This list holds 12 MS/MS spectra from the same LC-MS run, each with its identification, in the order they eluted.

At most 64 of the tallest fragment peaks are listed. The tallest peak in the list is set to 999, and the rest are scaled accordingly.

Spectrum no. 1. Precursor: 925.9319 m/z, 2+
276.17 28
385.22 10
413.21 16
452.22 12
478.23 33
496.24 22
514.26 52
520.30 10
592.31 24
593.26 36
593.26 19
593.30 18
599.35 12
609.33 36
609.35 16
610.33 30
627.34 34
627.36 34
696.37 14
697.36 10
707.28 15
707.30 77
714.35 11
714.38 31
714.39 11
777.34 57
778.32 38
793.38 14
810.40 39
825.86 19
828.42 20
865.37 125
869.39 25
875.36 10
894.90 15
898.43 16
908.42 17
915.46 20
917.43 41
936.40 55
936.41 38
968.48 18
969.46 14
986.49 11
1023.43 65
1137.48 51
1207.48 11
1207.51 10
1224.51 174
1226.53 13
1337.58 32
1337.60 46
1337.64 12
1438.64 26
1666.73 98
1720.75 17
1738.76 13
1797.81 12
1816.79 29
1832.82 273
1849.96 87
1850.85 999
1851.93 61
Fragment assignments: 276.17 y(2) | 385.22 a(4) | 413.21 b(4) | 478.23 y(4) | 496.24 b(5)-H2O | 514.26 b(5) | 593.26 y(5) | 599.35 a(6) | 609.33 b(6)-H2O | 610.33 b(6)-NH3 | 627.34 b(6) | 696.37 b(7)-H2O | 697.36 b(7)-NH3 | 707.30 y(6) | 714.38 b(7) | 778.32 y(7) | 810.40 b(8)-H2O | 828.42 b(8) | 865.37 y(8) | 869.39 y(17) 2+ | 898.43 b(9)-NH3 | 915.46 b(9) | 936.40 y(9) | 968.48 b(10)-H2O | 969.46 b(10)-NH3 | 986.49 b(10) | 1023.43 y(10) | 1137.48 y(11) | 1207.48 y(12)-NH3 | 1224.51 y(12) | 1337.60 y(13) | 1438.64 y(14) | 1666.73 y(16) | 1720.75 y(17)-NH3 | 1850.85 p
Suggested sequence: LANNTLSNSASANDSDTR (confidence 99%)
Modifications: none; Formula: C71H119N25O33; Precursor error: +4.9 ppm; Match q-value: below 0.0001; Protein: GEVED domain-containing protein (D1632_12580, A0A3M7L903); Location: 1186-1203; Protein's organism: Chryseobacterium nematophagum

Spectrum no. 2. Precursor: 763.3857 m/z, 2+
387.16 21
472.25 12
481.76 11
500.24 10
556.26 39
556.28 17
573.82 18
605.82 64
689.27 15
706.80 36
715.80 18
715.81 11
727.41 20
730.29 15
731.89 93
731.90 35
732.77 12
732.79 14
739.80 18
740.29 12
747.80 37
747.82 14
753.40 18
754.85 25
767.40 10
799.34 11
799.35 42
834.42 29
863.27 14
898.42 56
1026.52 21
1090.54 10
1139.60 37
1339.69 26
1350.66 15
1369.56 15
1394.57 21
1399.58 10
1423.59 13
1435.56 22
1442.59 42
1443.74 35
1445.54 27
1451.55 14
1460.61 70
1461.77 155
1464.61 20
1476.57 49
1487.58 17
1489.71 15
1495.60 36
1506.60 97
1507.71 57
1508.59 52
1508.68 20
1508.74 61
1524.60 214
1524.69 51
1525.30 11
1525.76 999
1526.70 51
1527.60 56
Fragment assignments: 387.16 b(3) | 472.25 a(4) | 500.24 b(4) | 556.26 y(4) | 573.82 y(10)-CH4SO 2+ | 605.82 y(10) 2+ | 727.41 b(6) | 754.85 p-NH3 2+ | 799.35 y(6) | 834.42 y(7)-CH4SO | 898.42 y(7) | 1026.52 y(8) | 1139.60 y(9) | 1339.69 y(11) | 1525.76 p
Suggested sequence: WEALKVENPHM[Oxidation]R (confidence 90%)
Modifications: oxidation on M11; Formula: C67H104N20O19S; Precursor error: +4.0 ppm; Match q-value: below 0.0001

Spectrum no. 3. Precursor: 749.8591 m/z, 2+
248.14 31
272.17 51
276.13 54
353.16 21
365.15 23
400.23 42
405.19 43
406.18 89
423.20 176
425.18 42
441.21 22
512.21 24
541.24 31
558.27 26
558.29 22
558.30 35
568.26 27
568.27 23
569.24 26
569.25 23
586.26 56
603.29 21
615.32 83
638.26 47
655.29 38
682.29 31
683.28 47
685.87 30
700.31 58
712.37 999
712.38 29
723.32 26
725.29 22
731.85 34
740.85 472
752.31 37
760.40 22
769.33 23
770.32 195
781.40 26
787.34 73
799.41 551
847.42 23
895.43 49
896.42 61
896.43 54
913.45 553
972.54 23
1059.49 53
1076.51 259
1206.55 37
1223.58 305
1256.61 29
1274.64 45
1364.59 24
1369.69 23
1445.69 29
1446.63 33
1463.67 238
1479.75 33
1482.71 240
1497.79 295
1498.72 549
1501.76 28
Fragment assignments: 248.14 a(2) | 272.17 y(2) | 276.13 b(2) | 365.15 int(YNS) | 400.23 y(3) | 405.19 b(3)-H2O | 406.18 b(3)-NH3 | 423.20 b(3) | 425.18 int(FYN) | 441.21 int(PGSAQ) | 512.21 int(FYNS) | 558.27 a(4) | 558.30 y(5) | 568.26 b(4)-H2O | 569.24 b(4)-NH3 | 586.26 b(4) | 603.29 y(11)-H2O 2+ | 615.32 y(6) | 682.29 b(5)-H2O | 683.28 b(5)-NH3 | 700.31 b(5) | 712.37 y(7) | 740.85 p-H2O 2+ | 769.33 b(6)-H2O | 770.32 b(6)-NH3 | 781.40 y(8)-H2O | 787.34 b(6) | 799.41 y(8) | 895.43 y(9)-H2O | 896.42 y(9)-NH3 | 896.43 y(9)-H2O M+1 | 913.45 y(9) | 1059.49 y(10)-NH3 | 1076.51 y(10) | 1206.55 y(11)-NH3 | 1223.58 y(11)
Suggested sequence: QFFYNSPGSAQPR (confidence 99%)
Modifications: none; Formula: C68H95N19O20; Precursor error: +2.4 ppm; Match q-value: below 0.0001; Protein: T9SS C-terminal target domain-containing protein (D1632_13320, A0A3M7L755); Location: 405-417; Protein's organism: Chryseobacterium nematophagum

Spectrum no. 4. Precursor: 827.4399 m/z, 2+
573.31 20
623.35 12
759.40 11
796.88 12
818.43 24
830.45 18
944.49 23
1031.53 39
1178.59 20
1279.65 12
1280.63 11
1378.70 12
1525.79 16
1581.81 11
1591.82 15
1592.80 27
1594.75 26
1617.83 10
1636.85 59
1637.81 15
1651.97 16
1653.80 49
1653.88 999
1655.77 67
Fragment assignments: 573.31 y(5) | 623.35 b(5) | 759.40 y(7) | 818.43 p-H2O 2+ | 830.45 y(8) | 944.49 y(9) | 1031.53 y(10) | 1178.59 y(11) | 1279.65 y(12) | 1378.70 y(13) | 1525.79 y(14) | 1653.88 p
Suggested sequence: KFVTFSNASVGNNIR (confidence 90%)
Modifications: none; Formula: C73H116N22O22; Precursor error: +1.1 ppm; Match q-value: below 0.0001

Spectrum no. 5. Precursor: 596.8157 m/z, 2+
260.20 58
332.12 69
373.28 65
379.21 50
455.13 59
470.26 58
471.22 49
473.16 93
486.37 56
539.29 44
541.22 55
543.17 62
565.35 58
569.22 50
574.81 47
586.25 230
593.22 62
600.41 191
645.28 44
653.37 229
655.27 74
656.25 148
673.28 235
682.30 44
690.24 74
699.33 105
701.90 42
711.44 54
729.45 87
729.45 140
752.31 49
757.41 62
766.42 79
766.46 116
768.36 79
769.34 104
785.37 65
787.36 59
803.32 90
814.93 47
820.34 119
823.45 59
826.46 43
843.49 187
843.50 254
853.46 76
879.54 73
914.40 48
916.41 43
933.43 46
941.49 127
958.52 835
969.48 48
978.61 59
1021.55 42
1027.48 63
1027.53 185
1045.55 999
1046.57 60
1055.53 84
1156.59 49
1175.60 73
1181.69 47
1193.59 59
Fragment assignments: 260.20 y(2) | 332.12 b(3)-H2O | 373.28 y(3) | 470.26 int(ENLI) | 471.22 int(NENL) | 473.16 int(DNEN) | 486.37 y(4) | 593.22 b(5) | 600.41 y(5) | 690.24 b(6)-NH3 | 711.44 y(6)-H2O | 729.45 y(6) | 803.32 b(7)-NH3 | 820.34 b(7) | 826.46 y(7)-NH3 | 843.50 y(7) | 916.41 b(8)-NH3 | 933.43 b(8) | 941.49 y(8)-NH3 | 958.52 y(8) | 1027.53 y(9)-H2O | 1045.55 y(9)
Suggested sequence: FSDNENLIIK (confidence 99%)
Modifications: none; Formula: C53H85N13O18; Precursor error: +2.8 ppm; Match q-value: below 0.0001; Protein: T9SS C-terminal target domain-containing protein (D1632_16740, A0A3M7L8S5); Location: 68-77; Protein's organism: Chryseobacterium nematophagum

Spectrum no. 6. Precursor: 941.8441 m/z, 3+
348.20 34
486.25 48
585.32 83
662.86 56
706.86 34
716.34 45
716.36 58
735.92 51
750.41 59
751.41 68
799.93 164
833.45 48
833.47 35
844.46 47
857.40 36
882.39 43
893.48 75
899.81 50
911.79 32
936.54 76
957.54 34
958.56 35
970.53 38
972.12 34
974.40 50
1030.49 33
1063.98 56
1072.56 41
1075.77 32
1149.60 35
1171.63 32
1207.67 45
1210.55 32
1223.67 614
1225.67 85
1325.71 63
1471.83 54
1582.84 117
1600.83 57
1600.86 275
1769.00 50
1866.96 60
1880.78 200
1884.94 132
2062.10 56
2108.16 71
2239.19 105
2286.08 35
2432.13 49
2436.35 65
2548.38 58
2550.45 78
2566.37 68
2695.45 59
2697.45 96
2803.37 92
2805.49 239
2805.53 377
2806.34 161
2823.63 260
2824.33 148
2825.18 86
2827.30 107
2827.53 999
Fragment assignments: 486.25 b(4) | 585.32 b(5) | 662.86 y(12) 2+ | 716.36 b(6) | 750.41 b(13) 2+ | 833.47 y(7) | 844.46 b(7) | 957.54 b(8) | 970.53 y(8) | 1072.56 b(9) | 1149.60 b(21) 2+ | 1171.63 b(10) | 1223.67 y(11) | 1582.84 b(14)-H2O | 1600.86 b(14) | 1866.96 y(17) | 2062.10 b(19) | 2108.16 y(19) | 2239.19 y(20) | 2548.38 b(23) | 2566.37 y(23) | 2695.45 y(24)
Suggested sequence: KEEVVMKLDVTNLTPGVHAVHIHEK (confidence 99%)
Modifications: none; Formula: C125H207N35O37S; Precursor error: -0.3 ppm; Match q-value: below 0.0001; Protein: Superoxide dismutase family protein (D1631_03185, A0A3M7TDQ3); Location: 45-69; Protein's organism: Chryseobacterium nematophagum

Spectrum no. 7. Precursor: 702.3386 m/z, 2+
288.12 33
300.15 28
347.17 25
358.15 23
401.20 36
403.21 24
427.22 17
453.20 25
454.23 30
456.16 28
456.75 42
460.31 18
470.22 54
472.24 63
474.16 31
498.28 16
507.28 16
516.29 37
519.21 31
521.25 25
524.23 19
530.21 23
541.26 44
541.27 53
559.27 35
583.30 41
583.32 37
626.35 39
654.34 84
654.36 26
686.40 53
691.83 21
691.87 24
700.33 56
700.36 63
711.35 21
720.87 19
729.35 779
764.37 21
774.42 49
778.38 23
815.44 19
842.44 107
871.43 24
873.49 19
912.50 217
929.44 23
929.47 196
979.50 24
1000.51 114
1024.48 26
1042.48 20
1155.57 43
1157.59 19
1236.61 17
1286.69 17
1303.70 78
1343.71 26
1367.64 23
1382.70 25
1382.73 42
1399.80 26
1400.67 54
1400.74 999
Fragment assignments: 403.21 y(3) | 456.75 y(8) 2+ | 474.16 b(5)-H2O | 498.28 y(9)-H2O 2+ | 507.28 y(9) 2+ | 516.29 y(4) | 686.40 y(6) | 815.44 y(7) | 912.50 y(8) | 1157.59 y(11)
Suggested sequence: MDGSTPEGIIMPR (confidence 90%)
Modifications: none; Formula: C58H98N16O20S2; Precursor error: +3.0 ppm; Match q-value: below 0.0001; Protein: Uncharacterized protein (D1632_12220, A0A3M7L6N7); Location: 38-50; Protein's organism: Chryseobacterium nematophagum

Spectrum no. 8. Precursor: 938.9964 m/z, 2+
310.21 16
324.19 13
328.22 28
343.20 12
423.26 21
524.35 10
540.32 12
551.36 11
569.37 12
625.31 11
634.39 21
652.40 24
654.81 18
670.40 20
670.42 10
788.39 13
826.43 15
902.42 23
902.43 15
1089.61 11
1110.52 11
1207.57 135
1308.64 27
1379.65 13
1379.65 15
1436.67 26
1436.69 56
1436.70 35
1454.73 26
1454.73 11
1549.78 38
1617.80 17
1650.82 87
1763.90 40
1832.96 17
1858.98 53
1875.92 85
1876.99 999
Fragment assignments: 310.21 b(3)-H2O | 328.22 b(3) | 343.20 int(TLGA) | 423.26 y(3) | 551.36 b(6)-H2O | 569.37 b(6) | 625.31 y(5) | 652.40 b(7)-H2O | 654.81 y(11) 2+ | 670.42 b(7) | 788.39 y(6) | 902.43 y(7) | 1089.61 b(11) | 1110.52 y(9) | 1207.57 y(10) | 1308.64 y(11) | 1379.65 y(12) | 1436.69 y(13) | 1436.70 b(14)-H2O | 1454.73 b(14) | 1549.78 y(14) | 1617.80 b(15) | 1650.82 y(15) | 1763.90 y(16) | 1876.99 p
Suggested sequence: ILTLGATPAHNYSDYLK (confidence 99%)
Modifications: none; Formula: C86H133N21O26; Precursor error: +2.8 ppm; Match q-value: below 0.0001

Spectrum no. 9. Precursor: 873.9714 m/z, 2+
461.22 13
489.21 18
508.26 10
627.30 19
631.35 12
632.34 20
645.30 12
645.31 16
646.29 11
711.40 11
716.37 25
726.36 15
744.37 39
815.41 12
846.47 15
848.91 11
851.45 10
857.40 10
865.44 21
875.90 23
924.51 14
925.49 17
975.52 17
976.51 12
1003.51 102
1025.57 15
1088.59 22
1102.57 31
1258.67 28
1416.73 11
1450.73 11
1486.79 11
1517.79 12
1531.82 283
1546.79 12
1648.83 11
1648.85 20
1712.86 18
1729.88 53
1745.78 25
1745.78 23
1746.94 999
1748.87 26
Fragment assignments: 632.34 y(6) | 846.47 y(8) | 975.52 y(9) | 1088.59 y(10) | 1416.73 y(13)-H2O | 1531.82 y(14) | 1746.94 p
Suggested sequence: SKPQAFIETITLADGR (confidence 90%)
Modifications: none; Formula: C77H127N21O25; Precursor error: -1.7 ppm; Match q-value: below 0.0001; Protein: Polyribonucleotide nucleotidyltransferase (pnp, A0A3M7TIS5); Location: 2-17; Protein's organism: Chryseobacterium nematophagum

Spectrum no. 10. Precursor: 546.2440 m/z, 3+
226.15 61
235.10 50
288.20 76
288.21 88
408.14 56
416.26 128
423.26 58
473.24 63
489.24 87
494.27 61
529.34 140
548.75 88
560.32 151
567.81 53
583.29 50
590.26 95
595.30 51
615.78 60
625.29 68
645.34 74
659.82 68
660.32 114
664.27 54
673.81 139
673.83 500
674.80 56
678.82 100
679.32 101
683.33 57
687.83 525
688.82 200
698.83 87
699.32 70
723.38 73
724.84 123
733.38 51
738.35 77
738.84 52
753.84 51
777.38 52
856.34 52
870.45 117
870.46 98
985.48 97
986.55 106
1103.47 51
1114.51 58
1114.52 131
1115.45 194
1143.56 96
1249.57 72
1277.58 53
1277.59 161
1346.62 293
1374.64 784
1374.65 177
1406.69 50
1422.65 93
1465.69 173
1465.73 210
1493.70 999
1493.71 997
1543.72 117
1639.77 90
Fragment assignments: 235.10 a(2) | 408.14 int(YED) | 423.26 y(3) | 548.75 y(8)-H2O 2+ | 560.32 y(4) | 678.82 y(10)-H2O 2+ | 687.83 y(10) 2+ | 723.38 y(5) | 870.45 y(6) | 985.48 y(7) | 1114.52 y(8) | 1277.58 y(9) | 1374.64 y(10)
Suggested sequence: MMPYEDFYHYLK (confidence 99%)
Modifications: none; Formula: C78H105N15O20S2; Precursor error: -0.0 ppm; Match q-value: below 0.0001; Protein: Aminopeptidase P family protein (D1632_08100, A0A3M7LA11); Location: 248-259; Protein's organism: Chryseobacterium nematophagum

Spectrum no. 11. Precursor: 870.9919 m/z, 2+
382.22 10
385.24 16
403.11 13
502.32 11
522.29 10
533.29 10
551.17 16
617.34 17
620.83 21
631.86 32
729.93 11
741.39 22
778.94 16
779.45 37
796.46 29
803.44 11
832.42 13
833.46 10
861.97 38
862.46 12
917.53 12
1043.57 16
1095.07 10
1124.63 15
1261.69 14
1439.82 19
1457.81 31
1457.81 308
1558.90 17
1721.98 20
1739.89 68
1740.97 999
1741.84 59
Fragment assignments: 502.32 y(4) | 617.34 b(6) | 741.39 b(13) 2+ | 778.94 y(13) 2+ | 796.46 y(6) | 861.97 p-H2O 2+ | 1124.63 y(9) | 1261.69 y(10) | 1439.82 y(12)-H2O | 1457.81 y(12) | 1740.97 p
Suggested sequence: SPVPVHSQLFFIEIK (confidence 99%)
Modifications: none; Formula: C84H129N19O21; Precursor error: +4.7 ppm; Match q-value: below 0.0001

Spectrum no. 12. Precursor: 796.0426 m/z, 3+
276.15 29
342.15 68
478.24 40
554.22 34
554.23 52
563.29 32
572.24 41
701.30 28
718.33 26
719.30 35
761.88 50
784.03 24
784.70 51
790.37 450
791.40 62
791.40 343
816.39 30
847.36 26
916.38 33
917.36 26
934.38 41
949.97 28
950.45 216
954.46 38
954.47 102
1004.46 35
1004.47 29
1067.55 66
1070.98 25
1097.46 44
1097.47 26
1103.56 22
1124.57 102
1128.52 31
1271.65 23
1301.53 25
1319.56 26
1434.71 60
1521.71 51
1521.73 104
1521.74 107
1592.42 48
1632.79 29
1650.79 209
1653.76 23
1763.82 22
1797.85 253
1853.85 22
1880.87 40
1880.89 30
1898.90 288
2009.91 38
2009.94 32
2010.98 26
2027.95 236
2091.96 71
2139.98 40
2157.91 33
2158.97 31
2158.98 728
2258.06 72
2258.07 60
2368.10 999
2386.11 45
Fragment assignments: 276.15 y(2) | 342.15 b(3)-NH3 | 572.24 b(5)-NH3 | 718.33 b(6)-H2O | 719.30 b(6)-NH3 | 790.37 p-NH3 3+ | 791.40 y(6) | 847.36 b(7)-H2O | 954.47 y(7) | 1067.55 y(8) | 1070.98 y(17)-H2O 2+ | 1097.46 b(9)-H2O | 1124.57 y(9) | 1271.65 y(10) | 1319.56 b(11) | 1434.71 y(11) | 1521.74 y(12) | 1632.79 y(13)-H2O | 1650.79 y(13) | 1797.85 y(14) | 1880.89 y(15)-H2O | 1898.90 y(15) | 2009.91 y(16)-H2O | 2027.95 y(16) | 2158.98 y(17) | 2258.06 y(18) | 2386.11 p
Suggested sequence: QVMETFESYFGLYPFRDEK (confidence 99%)
Modifications: none; Formula: C111H156N24O33S; Precursor error: +3.0 ppm; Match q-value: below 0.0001

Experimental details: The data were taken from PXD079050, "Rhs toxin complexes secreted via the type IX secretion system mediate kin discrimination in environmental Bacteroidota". The sample derives from Chryseobacterium nematophagum. Overnight culture supernatants were filtered and proteins precipitated with TCA, then digested with trypsin by FASP. Peptides were run by nanoLC on a C18 Aurora column coupled to a timsTOF HT in DDA-PASEF mode. The proteins had been digested by trypsin. Source instrument: timsTOF HT.